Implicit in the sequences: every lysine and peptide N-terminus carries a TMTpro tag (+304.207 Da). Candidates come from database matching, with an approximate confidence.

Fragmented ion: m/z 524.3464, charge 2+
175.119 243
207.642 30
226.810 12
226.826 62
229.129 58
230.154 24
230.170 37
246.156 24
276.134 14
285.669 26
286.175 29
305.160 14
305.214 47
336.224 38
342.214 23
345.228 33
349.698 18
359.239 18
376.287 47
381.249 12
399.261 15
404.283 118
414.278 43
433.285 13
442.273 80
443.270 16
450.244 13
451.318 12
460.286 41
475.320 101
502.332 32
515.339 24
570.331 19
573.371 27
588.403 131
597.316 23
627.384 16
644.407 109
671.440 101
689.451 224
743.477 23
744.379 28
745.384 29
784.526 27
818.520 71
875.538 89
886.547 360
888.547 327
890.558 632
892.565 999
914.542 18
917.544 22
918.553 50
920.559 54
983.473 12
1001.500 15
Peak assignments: y1 175.119; y2 246.156; y3 359.239; y4 460.286; y5 573.371; y6 644.407; b1 404.283; b2 475.320; b3 588.403; b4 689.451; y2-NH3 229.129; y3-NH3 342.214; y4-H2O 442.273; y6-NH3 627.384; b4-H2O 671.440; b5-H2O 784.526; a1 376.287; p-H2O 2+ 515.339; internal AIT 286.175; internal AITI 399.261; tag ion 305.214
Potential peptides:
#1 VAITIAR, 0.99
Modifications: only the fixed ones
Formula: C41[13C]7H87N11[15N]2O12
Precursor error: +0.9 ppm
Intensity explained: 32%
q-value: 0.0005
Precursor neutral mass: 1046.678 Da

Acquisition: Protein digestion was performed with trypsin. The instrument used was Orbitrap Fusion Lumos.